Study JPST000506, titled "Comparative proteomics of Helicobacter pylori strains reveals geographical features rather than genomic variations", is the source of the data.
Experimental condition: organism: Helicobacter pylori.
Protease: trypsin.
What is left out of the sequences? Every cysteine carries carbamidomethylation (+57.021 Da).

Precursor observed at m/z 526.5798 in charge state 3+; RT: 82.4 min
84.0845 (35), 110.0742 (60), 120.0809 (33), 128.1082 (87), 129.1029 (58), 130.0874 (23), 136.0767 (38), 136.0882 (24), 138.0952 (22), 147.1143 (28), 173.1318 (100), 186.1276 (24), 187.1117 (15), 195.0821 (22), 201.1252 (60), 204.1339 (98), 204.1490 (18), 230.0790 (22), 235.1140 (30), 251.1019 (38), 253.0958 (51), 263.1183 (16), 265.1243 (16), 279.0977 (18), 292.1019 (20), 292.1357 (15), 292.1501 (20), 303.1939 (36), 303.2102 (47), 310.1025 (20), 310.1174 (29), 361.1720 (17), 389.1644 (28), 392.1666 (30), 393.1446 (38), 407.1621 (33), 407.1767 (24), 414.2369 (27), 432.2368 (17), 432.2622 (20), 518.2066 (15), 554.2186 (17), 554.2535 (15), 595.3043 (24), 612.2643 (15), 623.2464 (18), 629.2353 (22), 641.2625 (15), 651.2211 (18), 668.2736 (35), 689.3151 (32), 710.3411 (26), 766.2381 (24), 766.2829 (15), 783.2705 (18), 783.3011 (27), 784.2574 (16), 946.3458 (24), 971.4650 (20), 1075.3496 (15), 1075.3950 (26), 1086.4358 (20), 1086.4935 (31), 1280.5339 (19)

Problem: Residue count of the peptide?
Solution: Residue count: 14.

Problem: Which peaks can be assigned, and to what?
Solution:
mz,ion
110.07,imm(H)
120.08,imm(F)
129.10,y1-H2O
130.09,y1-NH3
136.08,imm(Y)
147.11,y1
173.13,a2
187.11,y2-NH3
201.13,b2
204.13,y2
303.21,y3
310.12,internal GHD
393.14,internal NDY
414.24,y4-H2O
432.24,y4
595.30,y5
612.26,y10^2
689.32,y12^2
710.34,y6
971.47,y8
1086.49,y9
1280.53,y11

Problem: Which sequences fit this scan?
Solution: VTPGHDFNDYEVGK (0.99)

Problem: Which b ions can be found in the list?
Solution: b2.

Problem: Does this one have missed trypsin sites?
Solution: No, none.

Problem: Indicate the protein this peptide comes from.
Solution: Valine--tRNA ligase (valS, P56000, Helicobacter pylori), residues 279 to 292.